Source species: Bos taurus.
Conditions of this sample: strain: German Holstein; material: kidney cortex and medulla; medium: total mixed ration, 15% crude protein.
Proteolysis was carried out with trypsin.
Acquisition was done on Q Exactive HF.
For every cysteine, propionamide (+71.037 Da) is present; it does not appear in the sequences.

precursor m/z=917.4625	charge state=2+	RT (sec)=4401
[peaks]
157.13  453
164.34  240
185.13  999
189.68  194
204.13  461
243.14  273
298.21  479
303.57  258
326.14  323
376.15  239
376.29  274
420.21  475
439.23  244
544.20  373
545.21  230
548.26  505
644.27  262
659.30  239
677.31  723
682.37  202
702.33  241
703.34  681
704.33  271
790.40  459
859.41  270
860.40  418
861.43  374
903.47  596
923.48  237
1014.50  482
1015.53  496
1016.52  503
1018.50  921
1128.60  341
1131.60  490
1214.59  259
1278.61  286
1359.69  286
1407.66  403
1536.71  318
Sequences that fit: {"AIIEEM[Oxidation]LDLLEQSEGK": 0.99}
Chemical formula: C78H132N18O30S | Precursor mass error: +1.5 ppm | Intensity explained: 59% | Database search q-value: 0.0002 | Organism: Bos taurus | Observed mass: 1832.910 Da | Residues whose order the peaks leave open: A1-I2, S13-E14, G15-K16
What each peak is:
157.13 a2
185.13 b2
204.13 y2
243.14 IE internal
298.21 b3
376.15 M[Oxidation]LD internal
420.21 y4
548.26 y5
659.30 y6-H2O
677.31 y6
703.34 b6
704.33 y12^2
790.40 y7
903.47 y8
1018.50 y9
1131.60 y10
1278.61 y11
1407.66 y12
1536.71 y13